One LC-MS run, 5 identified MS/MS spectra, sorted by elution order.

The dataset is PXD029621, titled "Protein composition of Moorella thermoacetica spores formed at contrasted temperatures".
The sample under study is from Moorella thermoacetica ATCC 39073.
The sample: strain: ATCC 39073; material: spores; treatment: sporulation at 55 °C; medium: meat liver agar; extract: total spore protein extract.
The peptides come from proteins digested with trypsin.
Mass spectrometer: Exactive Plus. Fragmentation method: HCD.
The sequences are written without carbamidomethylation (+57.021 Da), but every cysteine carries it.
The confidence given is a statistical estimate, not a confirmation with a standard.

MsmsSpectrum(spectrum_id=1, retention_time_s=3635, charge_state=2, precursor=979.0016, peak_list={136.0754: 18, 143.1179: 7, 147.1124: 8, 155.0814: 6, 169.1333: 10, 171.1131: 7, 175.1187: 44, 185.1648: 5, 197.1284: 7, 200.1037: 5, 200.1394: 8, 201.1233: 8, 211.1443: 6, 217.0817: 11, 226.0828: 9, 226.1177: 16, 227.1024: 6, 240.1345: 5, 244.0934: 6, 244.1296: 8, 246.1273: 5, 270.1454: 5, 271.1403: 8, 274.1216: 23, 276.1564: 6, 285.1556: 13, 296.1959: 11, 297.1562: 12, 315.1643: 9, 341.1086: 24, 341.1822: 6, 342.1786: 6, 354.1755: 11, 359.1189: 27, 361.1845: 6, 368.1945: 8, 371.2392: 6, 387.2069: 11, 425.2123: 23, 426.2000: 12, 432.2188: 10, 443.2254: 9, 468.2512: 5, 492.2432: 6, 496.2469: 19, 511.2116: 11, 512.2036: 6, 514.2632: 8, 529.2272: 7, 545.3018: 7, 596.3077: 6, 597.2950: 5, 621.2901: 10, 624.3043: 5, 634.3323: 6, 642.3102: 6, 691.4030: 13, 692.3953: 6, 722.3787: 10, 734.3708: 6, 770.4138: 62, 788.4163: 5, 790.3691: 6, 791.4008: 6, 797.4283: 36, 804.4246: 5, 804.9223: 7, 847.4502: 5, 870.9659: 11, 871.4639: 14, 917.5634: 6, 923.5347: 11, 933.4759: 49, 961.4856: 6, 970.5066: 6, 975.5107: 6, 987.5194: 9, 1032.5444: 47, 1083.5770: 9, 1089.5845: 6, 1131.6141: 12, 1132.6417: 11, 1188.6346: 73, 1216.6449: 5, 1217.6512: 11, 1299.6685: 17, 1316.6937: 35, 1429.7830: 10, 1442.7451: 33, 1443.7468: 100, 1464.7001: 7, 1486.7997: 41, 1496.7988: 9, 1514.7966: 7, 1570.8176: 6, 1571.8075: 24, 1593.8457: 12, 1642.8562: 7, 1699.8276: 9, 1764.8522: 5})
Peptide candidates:
* AATAAGAPEGAIQLIETTDR at M+1 (0.90)
Elemental formula: C82H138N24O31; Explained intensity: 28%; Bond coverage: 12 of 19
Fragment matches: 175.1187 [y1 +R], 492.2432 [y4 +TTD], 621.2901 [y5 +E], 734.3708 [y6 +I], 847.4502 [y7 +L], 975.5107 [y8 +Q], 1216.6449 [y11 +GAI], 1442.7451 [y13 +PE], 1570.8176 [y15 +GA], 244.1296 [b3 +AAT], 315.1643 [b4 +A], 443.2254 [b6 +AG], 514.2632 [b7 +A], 226.1177 [b3-H2O], 297.1562 [b4-H2O], 368.1945 [b5-H2O], 425.2123 [b6-H2O], 496.2469 [b7-H2O], 1764.8522 [b19-NH3], 1217.6512 [y11 13C], 1443.7468 [y13 13C], 1571.8075 [y15 13C]

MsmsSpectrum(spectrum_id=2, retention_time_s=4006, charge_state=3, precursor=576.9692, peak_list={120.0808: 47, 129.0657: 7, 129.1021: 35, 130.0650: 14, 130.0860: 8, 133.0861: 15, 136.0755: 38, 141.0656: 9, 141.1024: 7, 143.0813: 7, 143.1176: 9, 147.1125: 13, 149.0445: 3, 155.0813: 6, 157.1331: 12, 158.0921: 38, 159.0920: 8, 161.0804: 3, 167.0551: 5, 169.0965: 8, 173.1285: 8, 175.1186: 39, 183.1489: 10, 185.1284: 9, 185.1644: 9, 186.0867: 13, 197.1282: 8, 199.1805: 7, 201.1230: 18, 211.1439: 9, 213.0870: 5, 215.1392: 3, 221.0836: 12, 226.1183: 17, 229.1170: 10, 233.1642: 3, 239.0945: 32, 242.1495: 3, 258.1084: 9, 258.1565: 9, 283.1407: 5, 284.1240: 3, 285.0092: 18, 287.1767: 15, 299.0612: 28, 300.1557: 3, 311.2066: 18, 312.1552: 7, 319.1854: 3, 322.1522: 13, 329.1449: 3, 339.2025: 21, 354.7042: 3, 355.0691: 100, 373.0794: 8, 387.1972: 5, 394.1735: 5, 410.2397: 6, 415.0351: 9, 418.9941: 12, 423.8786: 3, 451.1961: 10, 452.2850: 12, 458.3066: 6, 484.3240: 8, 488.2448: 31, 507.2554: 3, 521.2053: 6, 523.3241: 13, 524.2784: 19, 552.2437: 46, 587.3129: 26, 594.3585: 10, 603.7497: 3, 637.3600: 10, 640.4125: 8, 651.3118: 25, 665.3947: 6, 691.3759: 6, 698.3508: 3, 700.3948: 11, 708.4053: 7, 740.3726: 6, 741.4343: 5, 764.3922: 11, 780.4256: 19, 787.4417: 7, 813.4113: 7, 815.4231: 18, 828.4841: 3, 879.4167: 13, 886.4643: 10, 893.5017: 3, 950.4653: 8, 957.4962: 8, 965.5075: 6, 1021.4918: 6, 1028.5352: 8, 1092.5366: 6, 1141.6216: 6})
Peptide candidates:
* NAPAGIIAAADLVTEM(ox)R (0.99)
Elemental formula: C73H125N21O25S; Explained intensity: 41%; Bond coverage: 13 of 16
Fragment matches: 175.1186 [y1 +R], 322.1522 [y2 +M(ox)], 451.1961 [y3 +E], 552.2437 [y4 +T], 651.3118 [y5 +V], 764.3922 [y6 +L], 879.4167 [y7 +D], 950.4653 [y8 +A], 1021.4918 [y9 +A], 1092.5366 [y10 +A], 186.0867 [b2 +NA], 283.1407 [b3 +P], 524.2784 [b6 +AGI], 637.3600 [b7 +I], 708.4053 [b8 +A], 965.5075 [b11 +AAD], 258.1565 [y2-CH4SO], 387.1972 [y3-CH4SO], 488.2448 [y4-CH4SO], 587.3129 [y5-CH4SO], 700.3948 [y6-CH4SO], 815.4231 [y7-CH4SO], 886.4643 [y8-CH4SO], 957.4962 [y9-CH4SO], 1028.5352 [y10-CH4SO], 1141.6216 [y11-CH4SO], 394.1735 [b5-NH3], 507.2554 [b6-NH3], 691.3759 [b8-NH3], 158.0921 [a2], 226.1183 [internal PAG], 242.1495 [internal AGI], 258.1084 [internal AAD], 300.1557 [internal ADL], 329.1449 [internal AAAD], 339.2025 [internal PAGI], 452.2850 [internal PAGII], 523.3241 [internal PAGIIA]

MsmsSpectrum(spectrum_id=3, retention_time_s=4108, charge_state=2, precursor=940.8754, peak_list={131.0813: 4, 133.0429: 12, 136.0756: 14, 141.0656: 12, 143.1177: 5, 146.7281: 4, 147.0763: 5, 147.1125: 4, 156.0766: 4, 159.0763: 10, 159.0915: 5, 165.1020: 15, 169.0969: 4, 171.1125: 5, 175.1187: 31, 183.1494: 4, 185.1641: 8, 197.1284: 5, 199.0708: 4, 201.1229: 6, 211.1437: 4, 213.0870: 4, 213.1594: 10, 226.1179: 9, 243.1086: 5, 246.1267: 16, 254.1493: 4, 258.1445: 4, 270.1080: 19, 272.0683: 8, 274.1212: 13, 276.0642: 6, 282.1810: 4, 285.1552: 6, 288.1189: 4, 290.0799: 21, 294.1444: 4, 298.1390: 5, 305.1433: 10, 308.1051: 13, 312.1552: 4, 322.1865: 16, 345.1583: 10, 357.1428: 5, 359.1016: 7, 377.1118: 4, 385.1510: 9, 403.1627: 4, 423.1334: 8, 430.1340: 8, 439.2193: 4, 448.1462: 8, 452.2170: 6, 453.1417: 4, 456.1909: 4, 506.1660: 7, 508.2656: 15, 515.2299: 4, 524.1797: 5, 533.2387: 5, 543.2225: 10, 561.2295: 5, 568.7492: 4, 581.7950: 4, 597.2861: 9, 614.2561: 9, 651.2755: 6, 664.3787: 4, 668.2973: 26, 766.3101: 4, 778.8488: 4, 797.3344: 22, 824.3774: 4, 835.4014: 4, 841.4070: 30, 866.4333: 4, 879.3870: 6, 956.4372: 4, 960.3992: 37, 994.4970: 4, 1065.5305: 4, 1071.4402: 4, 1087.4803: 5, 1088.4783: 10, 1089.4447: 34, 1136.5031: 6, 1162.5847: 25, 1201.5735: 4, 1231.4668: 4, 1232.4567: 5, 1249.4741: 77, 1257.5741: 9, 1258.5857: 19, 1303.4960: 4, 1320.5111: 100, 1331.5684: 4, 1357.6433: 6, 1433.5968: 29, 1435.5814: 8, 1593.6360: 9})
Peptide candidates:
* GTECLACEYECWFR (0.99)
Elemental formula: C80H113N21O26S3; Explained intensity: 62%; Bond coverage: 12 of 13
Fragment matches: 175.1187 [y1 +R], 322.1865 [y2 +F], 508.2656 [y3 +W], 668.2973 [y4 +C], 797.3344 [y5 +E], 960.3992 [y6 +Y], 1089.4447 [y7 +E], 1249.4741 [y8 +C], 1320.5111 [y9 +A], 1433.5968 [y10 +L], 1593.6360 [y11 +C], 159.0763 [b2 +GT], 288.1189 [b3 +E], 448.1462 [b4 +C], 561.2295 [b5 +L], 651.2755 [y4-NH3], 1071.4402 [y7-H2O], 1231.4668 [y8-H2O], 1232.4567 [y8-NH3], 1303.4960 [y9-NH3], 141.0656 [b2-H2O], 270.1080 [b3-H2O], 430.1340 [b4-H2O], 543.2225 [b5-H2O], 614.2561 [b6-H2O], 131.0813 [a2], 533.2387 [a5], 246.1267 [internal CL-CO], 272.0683 [internal EC-H2O], 274.1212 [internal CL], 290.0799 [internal EC], 345.1583 [internal CLA], 385.1510 [internal ECL-H2O], 403.1627 [internal ECL], 453.1417 [internal CEY], 524.1797 [internal ACEY], 133.0429 [imm C(cam)], 136.0756 [imm Y], 159.0915 [imm W]

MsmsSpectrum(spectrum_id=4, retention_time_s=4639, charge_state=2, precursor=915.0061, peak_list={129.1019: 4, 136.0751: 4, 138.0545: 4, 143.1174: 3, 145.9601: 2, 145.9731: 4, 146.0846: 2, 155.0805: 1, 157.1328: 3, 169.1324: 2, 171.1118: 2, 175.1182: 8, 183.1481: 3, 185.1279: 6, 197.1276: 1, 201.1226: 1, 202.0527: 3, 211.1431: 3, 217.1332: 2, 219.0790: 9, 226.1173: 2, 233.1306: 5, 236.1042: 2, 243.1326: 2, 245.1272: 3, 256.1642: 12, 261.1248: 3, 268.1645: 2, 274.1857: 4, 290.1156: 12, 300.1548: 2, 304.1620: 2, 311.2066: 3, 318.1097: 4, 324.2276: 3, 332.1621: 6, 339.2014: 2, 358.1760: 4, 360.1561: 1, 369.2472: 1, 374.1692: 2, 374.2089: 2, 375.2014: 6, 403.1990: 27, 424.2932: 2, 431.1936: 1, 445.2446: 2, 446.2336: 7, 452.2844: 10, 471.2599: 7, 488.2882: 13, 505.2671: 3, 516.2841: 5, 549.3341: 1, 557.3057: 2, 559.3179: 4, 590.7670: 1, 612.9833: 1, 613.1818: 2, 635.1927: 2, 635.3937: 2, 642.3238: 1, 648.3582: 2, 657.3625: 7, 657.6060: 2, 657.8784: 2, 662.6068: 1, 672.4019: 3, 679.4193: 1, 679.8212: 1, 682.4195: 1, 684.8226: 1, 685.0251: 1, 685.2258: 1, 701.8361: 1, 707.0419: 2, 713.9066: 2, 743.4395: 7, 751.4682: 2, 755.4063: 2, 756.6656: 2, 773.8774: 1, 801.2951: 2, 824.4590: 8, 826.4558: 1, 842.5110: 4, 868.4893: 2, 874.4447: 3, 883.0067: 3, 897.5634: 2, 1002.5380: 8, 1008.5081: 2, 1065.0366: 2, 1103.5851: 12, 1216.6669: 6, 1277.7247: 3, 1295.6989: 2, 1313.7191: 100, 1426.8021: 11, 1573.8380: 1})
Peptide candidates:
* LAAM(ox)LPLTCVALLAAER (0.99)
Elemental formula: C80H141N21O23S2; Explained intensity: 73%; Bond coverage: 15 of 16
Fragment matches: 175.1182 [y1 +R], 304.1620 [y2 +E], 375.2014 [y3 +A], 446.2336 [y4 +A], 559.3179 [y5 +L], 672.4019 [y6 +L], 743.4395 [y7 +A], 842.5110 [y8 +V], 1002.5380 [y9 +C], 1103.5851 [y10 +T], 1216.6669 [y11 +L], 1313.7191 [y12 +P], 657.3625 [y12++], 1426.8021 [y13 +L], 713.9066 [y13++], 1573.8380 [y14 +M(ox)], 185.1279 [b2 +LA], 256.1642 [b3 +A], 403.1990 [b4 +M(ox)], 516.2841 [b5 +L], 1295.6989 [y12-H2O], 648.3582 [y12-H2O++], 339.2014 [b4-CH4SO], 452.2844 [b5-CH4SO], 549.3341 [b6-CH4SO], 157.1328 [a2], 488.2882 [a5], 883.0067 [precursor-CH4SO++], 143.1174 [internal VA-CO], 171.1118 [internal VA], 183.1481 [internal LP-CO], 211.1431 [internal LP], 219.0790 [internal AM(ox)], 233.1306 [internal M(ox)L-CO], 261.1248 [internal M(ox)L], 290.1156 [internal AAM(ox)], 324.2276 [internal LPL], 332.1621 [internal AM(ox)L], 358.1760 [internal M(ox)LP], 369.2472 [internal ALLA], 471.2599 [internal M(ox)LPL], 642.3238 [internal PLTCVA]

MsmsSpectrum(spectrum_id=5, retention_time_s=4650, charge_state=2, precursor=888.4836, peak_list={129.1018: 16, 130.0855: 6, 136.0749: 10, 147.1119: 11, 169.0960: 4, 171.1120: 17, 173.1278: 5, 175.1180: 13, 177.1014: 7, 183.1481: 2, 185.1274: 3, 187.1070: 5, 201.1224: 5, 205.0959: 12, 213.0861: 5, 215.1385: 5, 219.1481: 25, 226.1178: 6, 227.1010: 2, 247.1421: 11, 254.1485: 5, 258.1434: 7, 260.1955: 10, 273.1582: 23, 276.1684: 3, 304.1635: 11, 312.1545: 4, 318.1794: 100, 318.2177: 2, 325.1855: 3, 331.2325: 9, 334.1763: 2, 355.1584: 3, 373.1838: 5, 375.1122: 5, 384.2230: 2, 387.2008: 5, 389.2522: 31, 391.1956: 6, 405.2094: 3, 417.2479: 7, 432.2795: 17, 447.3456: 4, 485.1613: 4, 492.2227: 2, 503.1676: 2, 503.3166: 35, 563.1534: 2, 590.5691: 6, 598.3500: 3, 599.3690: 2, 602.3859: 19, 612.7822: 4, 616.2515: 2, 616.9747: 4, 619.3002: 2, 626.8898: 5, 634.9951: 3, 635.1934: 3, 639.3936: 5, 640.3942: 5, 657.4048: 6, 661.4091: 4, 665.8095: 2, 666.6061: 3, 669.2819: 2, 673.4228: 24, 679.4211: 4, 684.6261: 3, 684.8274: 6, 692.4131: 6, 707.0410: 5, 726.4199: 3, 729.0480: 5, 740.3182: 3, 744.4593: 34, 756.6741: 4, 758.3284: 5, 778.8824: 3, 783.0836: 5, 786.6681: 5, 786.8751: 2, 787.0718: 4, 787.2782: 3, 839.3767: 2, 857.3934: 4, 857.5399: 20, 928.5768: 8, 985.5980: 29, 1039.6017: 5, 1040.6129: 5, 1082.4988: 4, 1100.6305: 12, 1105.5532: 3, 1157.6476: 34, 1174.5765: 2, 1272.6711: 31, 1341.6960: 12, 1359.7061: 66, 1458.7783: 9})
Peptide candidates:
* IGFVSDGDGALAAVATALK (0.99)
Elemental formula: C79H130N20O26; Explained intensity: 70%; Bond coverage: 17 of 18
Fragment matches: 147.1119 [y1 +K], 260.1955 [y2 +L], 331.2325 [y3 +A], 432.2795 [y4 +T], 503.3166 [y5 +A], 602.3859 [y6 +V], 673.4228 [y7 +A], 744.4593 [y8 +A], 857.5399 [y9 +L], 928.5768 [y10 +A], 985.5980 [y11 +G], 1100.6305 [y12 +D], 1157.6476 [y13 +G], 1272.6711 [y14 +D], 1359.7061 [y15 +S], 1458.7783 [y16 +V], 171.1120 [b2 +IG], 318.1794 [b3 +F], 417.2479 [b4 +V], 619.3002 [b6 +SD], 1174.5765 [b13], 129.1018 [y1-H2O], 130.0855 [y1-NH3], 1341.6960 [y15-H2O], 389.2522 [a4], 169.0960 [internal VS-H2O], 177.1014 [internal GF-CO], 185.1274 [internal AL], 187.1070 [internal VS], 205.0959 [internal GF], 219.1481 [internal FV-CO], 247.1421 [internal FV], 304.1635 [internal GFV], 334.1763 [internal FVS], 375.1122 [internal SDGD], 391.1956 [internal GFVS]